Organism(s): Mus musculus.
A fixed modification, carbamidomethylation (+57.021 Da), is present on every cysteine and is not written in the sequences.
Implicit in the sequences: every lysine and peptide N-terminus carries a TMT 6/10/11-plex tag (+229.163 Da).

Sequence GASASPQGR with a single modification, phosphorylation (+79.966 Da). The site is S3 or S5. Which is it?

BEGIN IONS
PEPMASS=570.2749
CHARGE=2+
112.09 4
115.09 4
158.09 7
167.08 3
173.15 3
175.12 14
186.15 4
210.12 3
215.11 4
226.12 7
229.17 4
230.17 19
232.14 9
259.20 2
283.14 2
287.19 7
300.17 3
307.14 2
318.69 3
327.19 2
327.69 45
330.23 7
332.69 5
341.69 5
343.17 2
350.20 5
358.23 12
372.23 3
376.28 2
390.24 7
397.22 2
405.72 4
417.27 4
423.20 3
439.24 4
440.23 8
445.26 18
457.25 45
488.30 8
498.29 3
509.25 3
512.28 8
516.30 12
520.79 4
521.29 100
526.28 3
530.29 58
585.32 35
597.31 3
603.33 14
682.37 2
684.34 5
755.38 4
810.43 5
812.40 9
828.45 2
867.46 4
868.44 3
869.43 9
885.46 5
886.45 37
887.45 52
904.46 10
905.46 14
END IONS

The fragment evidence, b3 at 445.26 and b4 at 516.30, agrees with S5 but not with S3. Site: S5. Peptide: GASAS(+79.97)PQGR.

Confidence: almost certain
Peaks accounted for: 112.09 immonium R-17 | 158.09 y1-17 | 175.12 y1 | 215.11 y2-17 | 226.12 internal-PQ | 230.17 tag ion | 232.14 y2 | 259.20 a1 | 283.14 internal-PQG | 287.19 b1 | 330.23 a2 | 343.17 y3-17 | 358.23 b2 | 417.27 a3 | 439.24 y4-18 | 440.23 y4-17 | 445.26 b3 | 457.25 y4 | 488.30 a4 | 498.29 b4-18 | 516.30 b4 | 521.29 precursor-98^2 | 526.28 y5-98 | 585.32 b5-98 | 597.31 y6-98 | 682.37 b6-98 | 684.34 y7-98 | 755.38 y8-98 | 810.43 b7-98 | 867.46 b8-98